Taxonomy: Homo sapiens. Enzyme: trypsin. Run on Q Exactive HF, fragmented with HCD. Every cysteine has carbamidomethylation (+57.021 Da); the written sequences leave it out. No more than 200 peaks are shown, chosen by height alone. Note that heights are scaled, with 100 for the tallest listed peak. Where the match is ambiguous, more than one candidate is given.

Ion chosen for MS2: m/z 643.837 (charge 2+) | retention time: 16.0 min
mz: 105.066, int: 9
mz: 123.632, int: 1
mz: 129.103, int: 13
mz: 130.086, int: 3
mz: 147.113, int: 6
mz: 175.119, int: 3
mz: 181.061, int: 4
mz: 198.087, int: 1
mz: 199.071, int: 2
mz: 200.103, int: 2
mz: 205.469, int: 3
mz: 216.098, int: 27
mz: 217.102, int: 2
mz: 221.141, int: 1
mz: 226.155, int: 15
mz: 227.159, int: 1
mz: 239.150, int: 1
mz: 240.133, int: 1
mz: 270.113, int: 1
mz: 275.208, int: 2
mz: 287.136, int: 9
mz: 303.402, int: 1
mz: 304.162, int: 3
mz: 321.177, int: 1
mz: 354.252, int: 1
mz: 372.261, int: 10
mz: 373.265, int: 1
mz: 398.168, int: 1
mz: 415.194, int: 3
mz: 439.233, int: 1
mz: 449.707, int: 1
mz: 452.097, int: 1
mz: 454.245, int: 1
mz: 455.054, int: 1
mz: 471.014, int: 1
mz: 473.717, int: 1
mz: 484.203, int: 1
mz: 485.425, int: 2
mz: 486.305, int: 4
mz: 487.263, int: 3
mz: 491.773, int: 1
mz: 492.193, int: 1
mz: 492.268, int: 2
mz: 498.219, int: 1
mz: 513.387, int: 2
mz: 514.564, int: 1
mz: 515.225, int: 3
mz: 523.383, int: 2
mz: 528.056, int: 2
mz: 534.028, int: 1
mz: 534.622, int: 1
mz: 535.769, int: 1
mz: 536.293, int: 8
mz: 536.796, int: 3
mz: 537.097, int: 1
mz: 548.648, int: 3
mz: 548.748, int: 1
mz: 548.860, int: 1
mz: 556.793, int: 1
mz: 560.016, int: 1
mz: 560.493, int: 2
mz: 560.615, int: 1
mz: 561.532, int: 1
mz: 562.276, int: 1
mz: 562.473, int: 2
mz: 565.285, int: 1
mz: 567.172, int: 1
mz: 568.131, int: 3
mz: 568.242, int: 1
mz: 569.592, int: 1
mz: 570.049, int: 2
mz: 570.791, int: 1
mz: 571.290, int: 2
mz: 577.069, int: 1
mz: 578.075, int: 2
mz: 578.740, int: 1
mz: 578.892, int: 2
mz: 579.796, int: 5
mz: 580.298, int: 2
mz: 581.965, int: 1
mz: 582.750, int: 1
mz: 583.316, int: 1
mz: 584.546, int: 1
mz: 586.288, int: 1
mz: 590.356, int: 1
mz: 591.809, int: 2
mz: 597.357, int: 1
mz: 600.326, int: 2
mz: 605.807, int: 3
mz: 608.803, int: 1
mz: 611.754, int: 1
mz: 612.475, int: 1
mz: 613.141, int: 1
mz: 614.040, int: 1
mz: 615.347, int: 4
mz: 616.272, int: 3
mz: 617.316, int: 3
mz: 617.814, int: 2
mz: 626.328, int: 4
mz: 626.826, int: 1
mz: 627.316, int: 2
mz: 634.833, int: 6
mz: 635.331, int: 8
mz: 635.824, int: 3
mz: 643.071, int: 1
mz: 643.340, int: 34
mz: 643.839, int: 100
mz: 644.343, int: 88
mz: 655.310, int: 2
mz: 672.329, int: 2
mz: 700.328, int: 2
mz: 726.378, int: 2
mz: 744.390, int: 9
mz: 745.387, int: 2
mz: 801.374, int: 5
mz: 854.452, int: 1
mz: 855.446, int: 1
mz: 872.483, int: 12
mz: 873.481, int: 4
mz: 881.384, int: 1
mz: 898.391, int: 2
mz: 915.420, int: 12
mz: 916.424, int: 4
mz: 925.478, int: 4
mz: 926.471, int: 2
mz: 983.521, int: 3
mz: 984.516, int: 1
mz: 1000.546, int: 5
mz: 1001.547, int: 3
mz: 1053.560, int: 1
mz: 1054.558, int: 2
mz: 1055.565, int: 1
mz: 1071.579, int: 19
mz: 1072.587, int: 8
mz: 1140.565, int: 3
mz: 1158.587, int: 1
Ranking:
#1 SQAQKEENPKK 99%
PTMs: none; Chemical formula: C53H91N17O20; Calculated monoisotopic mass: 1285.6626 Da; Share of listed intensity explained: 71%; Bonds covered: 10 of 10; Protein: Protein POLR1D, isoform 2 (POLR1D, P0DPB5); Protein positions: 75-85; Taxon: Homo sapiens; Neutral mass: 1285.659 Da
Assignments:
y1 147.113
y2 275.208
y3 372.261
y4 486.305
y5 615.347
y6 744.390
y7 872.483
y8 1000.546
y9 1071.579
y9^2 536.293
y10^2 600.326
b2 216.098
b3 287.136
b4 415.194
b6 672.329
b7 801.374
b8 915.420
b10 1140.565
b10^2 570.791
y1-H2O 129.103
y1-NH3 130.086
y3-H2O 354.252
y6-H2O 726.378
y8-NH3 983.521
y8-H2O^2 491.773
y8-NH3^2 492.268
y9-H2O 1053.560
y9-NH3 1054.558
y10-NH3^2 591.809
b2-H2O 198.087
b2-NH3 199.071
b4-NH3 398.168
b6-NH3 655.310
b8-NH3 898.391
b10-NH3^2 562.276
precursor-H2O^2 634.833
precursor-NH3^2 635.331
precursor^2 643.839
internal-QA 200.103
internal-PK 226.155
b2 iso1 217.102
internal-PK iso1 227.159
y3 iso1 373.265
y9^2 iso1 536.796
precursor^2 iso1 644.343
y6 iso1 745.387
y7 iso1 873.481
b8 iso1 916.424
y8-NH3 iso1 984.516
y8 iso1 1001.547
y9-NH3 iso1 1055.565
y9 iso1 1072.587